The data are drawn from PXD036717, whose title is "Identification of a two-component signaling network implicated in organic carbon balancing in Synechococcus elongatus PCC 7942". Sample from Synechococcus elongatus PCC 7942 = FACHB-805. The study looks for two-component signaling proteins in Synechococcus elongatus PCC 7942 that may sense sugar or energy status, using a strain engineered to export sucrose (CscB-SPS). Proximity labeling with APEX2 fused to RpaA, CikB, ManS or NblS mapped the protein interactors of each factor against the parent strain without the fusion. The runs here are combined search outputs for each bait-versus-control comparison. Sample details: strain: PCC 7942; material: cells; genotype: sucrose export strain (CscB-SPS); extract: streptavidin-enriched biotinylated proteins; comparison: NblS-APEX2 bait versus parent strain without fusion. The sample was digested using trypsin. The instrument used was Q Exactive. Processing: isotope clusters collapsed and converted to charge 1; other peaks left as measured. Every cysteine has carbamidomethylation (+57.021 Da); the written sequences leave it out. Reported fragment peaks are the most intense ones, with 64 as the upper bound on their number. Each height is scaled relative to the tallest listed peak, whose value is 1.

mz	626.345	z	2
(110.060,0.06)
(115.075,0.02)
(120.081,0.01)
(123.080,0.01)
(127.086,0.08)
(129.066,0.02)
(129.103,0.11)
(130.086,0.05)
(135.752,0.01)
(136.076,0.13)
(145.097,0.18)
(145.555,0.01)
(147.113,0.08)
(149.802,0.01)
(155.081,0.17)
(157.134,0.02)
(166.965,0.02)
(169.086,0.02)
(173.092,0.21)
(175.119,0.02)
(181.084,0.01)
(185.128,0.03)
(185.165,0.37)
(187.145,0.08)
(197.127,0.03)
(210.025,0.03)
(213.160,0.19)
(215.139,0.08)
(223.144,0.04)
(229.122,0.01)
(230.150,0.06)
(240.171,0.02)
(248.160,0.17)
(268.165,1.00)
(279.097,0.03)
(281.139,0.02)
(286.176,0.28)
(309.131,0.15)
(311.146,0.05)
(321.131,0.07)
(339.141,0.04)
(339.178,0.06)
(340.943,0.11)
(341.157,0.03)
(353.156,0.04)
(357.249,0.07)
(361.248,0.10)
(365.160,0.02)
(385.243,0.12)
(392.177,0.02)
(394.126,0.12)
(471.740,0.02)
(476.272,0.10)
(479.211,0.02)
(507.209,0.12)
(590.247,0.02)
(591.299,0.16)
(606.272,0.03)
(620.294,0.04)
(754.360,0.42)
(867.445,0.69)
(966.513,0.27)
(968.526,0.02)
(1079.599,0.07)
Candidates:
1) ATLVIYDDLTK | confident
Matched intensity: 82%; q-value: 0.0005; Measured neutral mass: 1250.675 Da; Residues the ladder does not order: A1-T2
Matched peaks: y1-H2O 129.10; y1-NH3 130.09; imm Y 136.08; a2 145.10; y1 147.11; b2-H2O 155.08; b2 173.09; internal LV-CO 185.17; internal TL-CO 187.15; internal TL-H2O 197.13; internal LV 213.16; internal TL 215.14; y2-H2O 230.15; y2 248.16; b3-H2O 268.17; internal YD 279.10; b3 286.18; a4 357.25; y3 361.25; b4 385.24; internal YDD 394.13; y4 476.27; internal IYDD 507.21; y5 591.30; y6 754.36; y7 867.45; y8 966.51; y9 1079.60